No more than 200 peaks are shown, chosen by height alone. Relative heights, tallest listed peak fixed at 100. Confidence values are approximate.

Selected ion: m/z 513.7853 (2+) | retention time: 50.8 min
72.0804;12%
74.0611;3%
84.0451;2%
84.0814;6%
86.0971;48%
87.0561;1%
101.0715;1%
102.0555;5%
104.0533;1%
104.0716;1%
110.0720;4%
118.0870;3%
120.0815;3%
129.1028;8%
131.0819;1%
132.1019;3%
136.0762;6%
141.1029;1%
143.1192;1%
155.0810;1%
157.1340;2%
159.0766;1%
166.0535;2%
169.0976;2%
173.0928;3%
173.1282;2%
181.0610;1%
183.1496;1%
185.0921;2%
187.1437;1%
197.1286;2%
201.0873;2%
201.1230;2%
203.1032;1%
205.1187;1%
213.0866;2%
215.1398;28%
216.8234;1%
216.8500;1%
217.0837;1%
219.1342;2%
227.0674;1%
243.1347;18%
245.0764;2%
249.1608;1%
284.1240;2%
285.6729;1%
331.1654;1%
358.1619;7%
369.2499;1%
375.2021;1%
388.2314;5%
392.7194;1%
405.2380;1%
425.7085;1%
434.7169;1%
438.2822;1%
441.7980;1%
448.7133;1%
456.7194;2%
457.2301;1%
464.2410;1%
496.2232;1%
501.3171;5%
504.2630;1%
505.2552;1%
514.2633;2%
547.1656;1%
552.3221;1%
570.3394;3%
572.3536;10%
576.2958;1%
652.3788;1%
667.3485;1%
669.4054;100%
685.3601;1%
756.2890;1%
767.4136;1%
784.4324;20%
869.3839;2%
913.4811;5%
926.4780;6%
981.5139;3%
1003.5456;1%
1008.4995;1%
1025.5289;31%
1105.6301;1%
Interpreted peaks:
72.0804 immonium V
84.0451 immonium E-H2O
86.0971 immonium L/I
87.0561 immonium N
102.0555 immonium E
118.0870 y1
141.1029 internal PA-CO
169.0976 internal PA
185.0921 internal DP-CO
213.0866 internal DP
215.1398 a2
217.0837 internal ED-CO
227.0674 internal ED-H2O
243.1347 b2
245.0764 internal ED
284.1240 internal DPA
358.1619 b3
388.2314 y3
392.7194 y7^2+
438.2822 internal PAIR
501.3171 y4
572.3536 y5
652.3788 y6-NH3
669.4054 y6
767.4136 y7-NH3
784.4324 y7
913.4811 y8
Suggested sequence: LEDPAIRNV [firm]
Modifications: none
Calculated mass: 1025.5506 Da
Intensity explained: 69%
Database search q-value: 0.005
From protein: Exosome complex exonuclease RRP44 (DIS3, Q9Y2L1)
Stretches of unproven order: R7-N8

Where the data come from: The origin of the sample is Homo sapiens. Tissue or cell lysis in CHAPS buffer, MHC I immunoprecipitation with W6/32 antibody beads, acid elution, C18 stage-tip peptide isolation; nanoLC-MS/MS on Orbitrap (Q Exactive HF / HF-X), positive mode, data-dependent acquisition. Sample conditions: extract: MHC class I immunoprecipitated peptides. No protease digestion was performed before the peptides were measured.